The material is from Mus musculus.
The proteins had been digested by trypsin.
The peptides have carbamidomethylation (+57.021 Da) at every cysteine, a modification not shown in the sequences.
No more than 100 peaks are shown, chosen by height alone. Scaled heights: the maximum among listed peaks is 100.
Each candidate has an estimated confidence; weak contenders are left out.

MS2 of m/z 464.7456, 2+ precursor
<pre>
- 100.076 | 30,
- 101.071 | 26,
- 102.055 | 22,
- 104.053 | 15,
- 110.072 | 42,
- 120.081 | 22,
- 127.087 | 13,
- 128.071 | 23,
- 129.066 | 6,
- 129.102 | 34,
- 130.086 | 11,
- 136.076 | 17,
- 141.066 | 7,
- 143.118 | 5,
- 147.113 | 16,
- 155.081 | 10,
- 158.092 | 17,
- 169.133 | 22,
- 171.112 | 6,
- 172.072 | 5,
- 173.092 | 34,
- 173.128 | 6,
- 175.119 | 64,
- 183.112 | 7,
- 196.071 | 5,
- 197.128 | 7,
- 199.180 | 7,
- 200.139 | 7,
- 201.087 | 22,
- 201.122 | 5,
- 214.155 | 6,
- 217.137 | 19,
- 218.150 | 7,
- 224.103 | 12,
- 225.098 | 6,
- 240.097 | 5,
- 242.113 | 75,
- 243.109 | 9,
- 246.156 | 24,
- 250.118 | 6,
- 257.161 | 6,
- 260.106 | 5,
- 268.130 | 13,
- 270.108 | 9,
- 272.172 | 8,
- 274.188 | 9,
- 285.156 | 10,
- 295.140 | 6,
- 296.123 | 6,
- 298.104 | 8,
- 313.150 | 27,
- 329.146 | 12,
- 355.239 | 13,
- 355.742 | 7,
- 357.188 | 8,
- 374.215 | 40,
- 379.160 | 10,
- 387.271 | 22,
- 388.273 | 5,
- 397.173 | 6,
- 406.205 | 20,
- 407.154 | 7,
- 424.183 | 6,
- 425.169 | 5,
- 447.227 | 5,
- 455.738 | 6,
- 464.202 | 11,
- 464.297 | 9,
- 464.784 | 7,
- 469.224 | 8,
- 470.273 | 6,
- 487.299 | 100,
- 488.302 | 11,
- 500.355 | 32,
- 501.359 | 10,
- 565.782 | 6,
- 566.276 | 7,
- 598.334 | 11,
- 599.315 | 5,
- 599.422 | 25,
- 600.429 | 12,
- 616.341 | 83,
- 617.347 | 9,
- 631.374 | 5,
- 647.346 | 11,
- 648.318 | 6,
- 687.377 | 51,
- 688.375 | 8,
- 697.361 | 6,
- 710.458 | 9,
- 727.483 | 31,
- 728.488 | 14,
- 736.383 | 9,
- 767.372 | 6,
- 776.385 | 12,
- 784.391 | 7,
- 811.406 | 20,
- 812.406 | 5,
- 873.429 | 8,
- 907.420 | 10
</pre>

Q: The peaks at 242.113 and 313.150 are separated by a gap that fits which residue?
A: For a gap of 71.037, the match is alanine (A), with residue mass 71.037.

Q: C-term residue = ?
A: R = arginine.

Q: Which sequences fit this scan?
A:
* [Formyl]-VNAELQAR 90%

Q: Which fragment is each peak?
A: [(175.119, "y1"), (246.156, "y2"), (374.215, "y3"), (487.299, "y4"), (616.341, "y5"), (687.377, "y6"), (128.071, "b1"), (242.113, "b2"), (313.150, "b3"), (158.092, "y1-NH3"), (357.188, "y3-NH3"), (470.273, "y4-NH3"), (598.334, "y5-H2O"), (599.315, "y5-NH3"), (784.391, "y7-NH3"), (224.103, "b2-H2O"), (295.140, "b3-H2O"), (296.123, "b3-NH3"), (424.183, "b4-H2O"), (425.169, "b4-NH3"), (100.076, "a1"), (285.156, "a3"), (455.738, "p-H2O(2+)"), (173.092, "int(AE-CO)"), (201.087, "int(AE)"), (101.071, "immonium Q"), (102.055, "immonium E"), (488.302, "y4 13C"), (617.347, "y5 13C"), (688.375, "y6 13C")]

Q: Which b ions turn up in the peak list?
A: b1, b2 and b3.

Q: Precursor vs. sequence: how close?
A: Referenced to the computed m/z of 464.7460, the error is -0.8 ppm.